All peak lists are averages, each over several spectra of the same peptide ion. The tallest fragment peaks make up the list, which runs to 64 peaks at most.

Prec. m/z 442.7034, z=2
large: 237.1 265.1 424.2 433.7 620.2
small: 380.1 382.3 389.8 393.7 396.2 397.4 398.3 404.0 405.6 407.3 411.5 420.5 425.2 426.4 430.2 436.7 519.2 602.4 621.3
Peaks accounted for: 519.2 (y(4)), 620.2 (y(5) +T), 265.1 (b(2) +TY), 237.1 (a(2)), 433.7 (precursor-H2O^2+), 621.3 (y(5) 13C)
Proposed peptide: TYTDQEK (strong, 90%)
Monoisotopic mass: 883.3923 Da
Matched intensity: 80%
Order not fixed by the main ion series: T1-Y2, D4-K7

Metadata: Species: Schizosaccharomyces pombe. Fragmentation | CID. Expect fragment mass errors of up to 0.5 m/z.